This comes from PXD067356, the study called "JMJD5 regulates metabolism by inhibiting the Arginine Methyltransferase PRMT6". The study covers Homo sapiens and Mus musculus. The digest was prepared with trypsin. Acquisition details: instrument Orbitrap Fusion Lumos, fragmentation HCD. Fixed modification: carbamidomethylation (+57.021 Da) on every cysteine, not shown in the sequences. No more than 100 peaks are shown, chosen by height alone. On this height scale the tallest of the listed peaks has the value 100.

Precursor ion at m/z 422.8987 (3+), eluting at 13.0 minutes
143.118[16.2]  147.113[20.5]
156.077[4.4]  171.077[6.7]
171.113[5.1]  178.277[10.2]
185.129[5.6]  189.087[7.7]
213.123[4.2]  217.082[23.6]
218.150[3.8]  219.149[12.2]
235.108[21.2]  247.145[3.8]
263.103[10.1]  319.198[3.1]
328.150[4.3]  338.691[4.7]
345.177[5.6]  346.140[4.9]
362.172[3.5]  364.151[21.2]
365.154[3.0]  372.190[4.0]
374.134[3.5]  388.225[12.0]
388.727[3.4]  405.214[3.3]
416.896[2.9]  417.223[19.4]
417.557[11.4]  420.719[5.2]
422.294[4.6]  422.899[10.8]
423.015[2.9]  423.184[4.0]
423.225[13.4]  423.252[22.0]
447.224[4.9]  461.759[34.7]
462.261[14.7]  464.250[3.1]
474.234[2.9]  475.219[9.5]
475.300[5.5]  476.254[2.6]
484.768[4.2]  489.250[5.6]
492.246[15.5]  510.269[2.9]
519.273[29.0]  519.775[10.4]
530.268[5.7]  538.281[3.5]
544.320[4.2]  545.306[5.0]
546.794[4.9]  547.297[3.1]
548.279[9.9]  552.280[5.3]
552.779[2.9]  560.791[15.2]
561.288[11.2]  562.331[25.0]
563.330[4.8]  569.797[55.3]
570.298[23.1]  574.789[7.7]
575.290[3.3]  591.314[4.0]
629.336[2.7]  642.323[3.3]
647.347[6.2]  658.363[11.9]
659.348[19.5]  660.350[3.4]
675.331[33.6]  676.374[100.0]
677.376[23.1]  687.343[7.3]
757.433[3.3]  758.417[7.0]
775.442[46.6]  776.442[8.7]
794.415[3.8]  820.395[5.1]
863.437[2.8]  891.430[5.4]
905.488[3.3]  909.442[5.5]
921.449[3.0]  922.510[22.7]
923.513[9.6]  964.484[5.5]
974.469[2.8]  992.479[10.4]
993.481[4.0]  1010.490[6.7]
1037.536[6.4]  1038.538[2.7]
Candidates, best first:
- KTDFVNSRTAK [99%]
PTMs: none; Chemical formula: C54H91N17O18; Monoisotopic mass: 1265.6728 Da; Precursor error: +1.2 ppm; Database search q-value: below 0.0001; Observed mass: 1265.674 Da; Stretches of unproven order: none
Peak identities:
147.11  y1
189.09  internal TD-CO
213.12  b2-NH3
217.08  internal TD
218.15  y2
219.15  internal FV-CO
235.11  internal DF-CO
247.15  internal FV
263.10  internal DF
319.20  y3
328.15  b3-NH3
338.69  y6(2+)
345.18  b3
346.14  internal TDF-H2O
362.17  internal DFV
364.15  internal TDF
365.15  internal TDF iso1
388.23  y7(2+)
388.73  y7(2+) iso1
416.90  parent-H2O(3+)
417.22  parent-NH3(3+)
417.56  parent-NH3(3+) iso1
422.90  parent(3+)
461.76  y8(2+)
462.26  y8(2+) iso1
464.25  a4
474.23  b4-H2O
475.22  b4-NH3
475.30  y4
492.25  b4
510.27  y9-H2O(2+)
519.27  y9(2+)
519.78  y9(2+) iso1
544.32  y5-H2O
545.31  y5-NH3
552.28  b10-NH3(2+)
552.78  b10-NH3(2+) iso1
560.79  b10(2+)
561.29  b10(2+) iso1
562.33  y5
563.33  y5 iso1
569.80  y10(2+)
570.30  y10(2+) iso1
591.31  b5
658.36  y6-H2O
659.35  y6-NH3
660.35  y6-NH3 iso1
676.37  y6
677.38  y6 iso1
687.34  b6-H2O
757.43  y7-H2O
758.42  y7-NH3
775.44  y7
776.44  y7 iso1
905.49  y8-NH3
922.51  y8
923.51  y8 iso1
1037.54  y9
1038.54  y9 iso1